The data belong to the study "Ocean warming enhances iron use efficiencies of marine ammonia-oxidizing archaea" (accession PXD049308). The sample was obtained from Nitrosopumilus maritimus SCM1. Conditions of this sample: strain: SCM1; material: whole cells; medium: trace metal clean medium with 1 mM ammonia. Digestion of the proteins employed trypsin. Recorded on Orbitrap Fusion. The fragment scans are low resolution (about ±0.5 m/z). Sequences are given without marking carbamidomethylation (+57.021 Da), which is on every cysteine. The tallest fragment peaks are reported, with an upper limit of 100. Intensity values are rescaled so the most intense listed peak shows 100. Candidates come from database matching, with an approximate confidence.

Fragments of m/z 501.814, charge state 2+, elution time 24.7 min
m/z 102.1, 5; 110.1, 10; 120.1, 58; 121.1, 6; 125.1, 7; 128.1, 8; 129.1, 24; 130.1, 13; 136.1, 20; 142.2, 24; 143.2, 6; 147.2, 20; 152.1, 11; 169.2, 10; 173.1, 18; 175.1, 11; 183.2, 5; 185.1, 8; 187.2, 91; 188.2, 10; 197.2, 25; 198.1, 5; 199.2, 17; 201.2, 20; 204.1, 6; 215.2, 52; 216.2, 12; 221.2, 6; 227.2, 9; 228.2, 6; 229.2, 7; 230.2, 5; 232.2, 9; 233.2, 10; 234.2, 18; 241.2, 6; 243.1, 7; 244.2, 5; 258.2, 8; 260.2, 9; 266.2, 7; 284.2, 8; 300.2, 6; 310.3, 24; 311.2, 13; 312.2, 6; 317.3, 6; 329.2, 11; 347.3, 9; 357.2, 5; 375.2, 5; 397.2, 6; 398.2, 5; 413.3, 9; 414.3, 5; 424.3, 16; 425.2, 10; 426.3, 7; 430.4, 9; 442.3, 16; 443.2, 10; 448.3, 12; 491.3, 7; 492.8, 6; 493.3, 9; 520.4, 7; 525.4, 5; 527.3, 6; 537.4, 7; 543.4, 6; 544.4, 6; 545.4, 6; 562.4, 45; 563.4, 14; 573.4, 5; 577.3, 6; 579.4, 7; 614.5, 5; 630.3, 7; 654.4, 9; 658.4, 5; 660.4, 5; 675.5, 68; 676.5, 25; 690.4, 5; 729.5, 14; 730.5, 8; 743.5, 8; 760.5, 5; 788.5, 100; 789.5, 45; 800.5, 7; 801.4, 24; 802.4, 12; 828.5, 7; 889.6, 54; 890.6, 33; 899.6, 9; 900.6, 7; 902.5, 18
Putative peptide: LTLINTISK
Estimated probability: 99%
Other contenders: none found
Theoretical neutral mass: 1001.6121 Da; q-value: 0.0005; Protein match: Chromosome segregation ATPase-like protein (Nmar_0754, A9A4G1); Order taken from the database: none
Explained peaks: 147.2 [y1], 234.2 [y2], 347.3 [y3], 448.3 [y4], 562.4 [y5], 675.5 [y6], 788.5 [y7], 889.6 [y8], 215.2 [b2], 129.1 [y1-H2O], 544.4 [y5-H2O], 658.4 [y6-NH3], 197.2 [b2-H2O], 310.3 [b3-H2O], 537.4 [b5-H2O], 187.2 [a2], 300.2 [a3], 828.5 [a8], 329.2 [y3-H2O or y6-H2O++], 563.4 [y5 M+1], 676.5 [y6 M+1], 789.5 [y7 M+1], 890.6 [y8 M+1]